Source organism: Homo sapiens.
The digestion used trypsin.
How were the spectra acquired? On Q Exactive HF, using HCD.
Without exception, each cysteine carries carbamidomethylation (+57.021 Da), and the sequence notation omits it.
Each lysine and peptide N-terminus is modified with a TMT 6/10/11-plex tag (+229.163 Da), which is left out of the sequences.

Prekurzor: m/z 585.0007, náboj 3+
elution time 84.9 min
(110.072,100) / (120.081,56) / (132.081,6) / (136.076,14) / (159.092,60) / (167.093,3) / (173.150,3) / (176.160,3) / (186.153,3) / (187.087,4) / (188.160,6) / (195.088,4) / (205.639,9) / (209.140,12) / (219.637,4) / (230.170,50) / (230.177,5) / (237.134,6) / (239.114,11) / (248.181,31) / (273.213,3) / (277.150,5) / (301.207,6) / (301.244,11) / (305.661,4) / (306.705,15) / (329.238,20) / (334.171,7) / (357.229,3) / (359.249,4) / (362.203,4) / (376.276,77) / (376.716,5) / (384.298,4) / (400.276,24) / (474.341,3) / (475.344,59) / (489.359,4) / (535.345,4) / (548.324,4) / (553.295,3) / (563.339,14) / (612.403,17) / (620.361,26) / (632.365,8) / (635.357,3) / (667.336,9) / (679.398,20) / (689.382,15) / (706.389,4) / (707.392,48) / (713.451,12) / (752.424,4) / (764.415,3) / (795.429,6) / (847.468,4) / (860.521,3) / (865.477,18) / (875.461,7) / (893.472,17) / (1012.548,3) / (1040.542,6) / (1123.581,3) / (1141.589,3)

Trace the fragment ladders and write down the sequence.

The precursor ion at m/z 585.0007 carries charge 3+, so its neutral mass is 1751.980 Da.

Starting from water plus a proton (19.018), the y series reads from the C-terminus:
y1 376.276: +357.258 = K(+229.16)
y2 475.344: +99.068 = V
y3 612.403: +137.059 = H
y4 713.451: +101.048 = T
y5 860.521: +147.070 = F
Going from the last y ion to the whole peptide (MH+): 892.47 = an unassigned stretch

Reading the b ions from the N-terminus, with a proton (1.007) as the start:
b1 329.238: +328.231 = V with the terminal +229.16
b2 400.276: +71.038 = A
b3 563.339: +163.063 = Y
b4 620.361: +57.022 = G
b5 707.392: +87.031 = S
b6 893.472: +186.080 = W
b7 1040.542: +147.070 = F
b8 1141.589: +101.047 = T
The last b ion falls 593.39 short of MH+ minus water, which corresponds to an unassigned stretch

Peptide: VAYGSWFTHVK | calculated mass: 1751.976 Da.

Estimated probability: 0.99
Fragment matches:
110.072 → imm. H
376.276 → y1
159.092 → imm. W
475.344 → y2
120.081 → imm. F
230.170 → intact tag
707.392 → b5
620.361 → b4
400.276 → b2
329.238 → b1
679.398 → a5
865.477 → a6
612.403 → y3
893.472 → b6
689.382 → b5-H2O
306.705 → y3++
136.076 → imm. Y
563.339 → b3
713.451 → y4
209.140 → HV-CO internal
239.114 → TH internal
301.244 → a1
875.461 → b6-H2O
1040.542 → b7
237.134 → HV internal
535.345 → a3
359.249 → y1-NH3
860.521 → y5
1123.581 → b8-H2O
1141.589 → b8
357.229 → y4++
1012.548 → a7